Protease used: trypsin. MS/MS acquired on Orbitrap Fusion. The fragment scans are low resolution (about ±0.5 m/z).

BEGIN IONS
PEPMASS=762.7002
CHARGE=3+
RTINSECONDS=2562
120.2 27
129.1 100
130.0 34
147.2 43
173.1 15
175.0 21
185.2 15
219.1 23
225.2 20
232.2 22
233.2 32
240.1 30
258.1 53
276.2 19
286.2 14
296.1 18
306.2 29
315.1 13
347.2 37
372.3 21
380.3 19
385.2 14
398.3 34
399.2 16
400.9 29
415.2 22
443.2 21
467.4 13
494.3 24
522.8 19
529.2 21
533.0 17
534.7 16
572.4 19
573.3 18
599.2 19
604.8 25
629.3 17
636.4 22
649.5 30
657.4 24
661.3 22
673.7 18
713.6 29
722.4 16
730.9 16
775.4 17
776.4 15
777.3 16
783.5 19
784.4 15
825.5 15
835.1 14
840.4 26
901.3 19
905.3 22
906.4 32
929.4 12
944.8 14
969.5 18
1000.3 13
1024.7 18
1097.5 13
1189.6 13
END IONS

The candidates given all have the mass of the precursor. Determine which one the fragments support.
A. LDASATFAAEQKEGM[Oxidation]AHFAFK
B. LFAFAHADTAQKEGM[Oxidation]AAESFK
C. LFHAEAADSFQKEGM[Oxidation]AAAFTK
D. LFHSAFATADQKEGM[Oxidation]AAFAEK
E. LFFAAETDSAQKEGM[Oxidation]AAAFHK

Choice D (LFHSAFATADQKEGM[Oxidation]AAFAEK). Looking at matched b and y ions, we get 4 for A, 2 for B, 6 for C, 14 for D and 2 for E.

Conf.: high, 99%
Marked peaks: immonium F = 120.2 | y1-H2O+ = 129.1 | y1+ = 147.2 | a2+ = 233.2 | y2+ = 276.2 | y3+ = 347.2 | b3-H2O+ = 380.3 | b3+ = 398.3 | y4+ = 494.3 | y6+ = 636.4 | y7+ = 783.5 | y8+ = 840.4 | y9+ = 969.5 | y10+ = 1097.5 | b11+ = 1189.6